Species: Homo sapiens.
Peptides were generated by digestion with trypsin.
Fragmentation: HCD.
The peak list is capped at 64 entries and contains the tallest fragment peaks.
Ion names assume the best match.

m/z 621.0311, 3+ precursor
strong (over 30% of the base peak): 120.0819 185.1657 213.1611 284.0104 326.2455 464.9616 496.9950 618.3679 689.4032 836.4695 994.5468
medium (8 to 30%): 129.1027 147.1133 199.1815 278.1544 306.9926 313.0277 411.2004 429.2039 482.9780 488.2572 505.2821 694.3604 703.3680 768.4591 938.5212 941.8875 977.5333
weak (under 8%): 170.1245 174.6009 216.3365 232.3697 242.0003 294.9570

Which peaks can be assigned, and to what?
ion	m/z
imm(F)	120.0819
y1-H2O	129.1027
y1	147.1133
a2	185.1657
b2	213.1611
y2	278.1544
b3	326.2455
y4-NH3	488.2572
y4	505.2821
y5	618.3679
y6	689.4032
y15-NH3 2+	703.3680
b9	768.4591
y7	836.4695
y9	994.5468

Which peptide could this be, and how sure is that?
VLILGASGGVGTFAIQVMK [confident]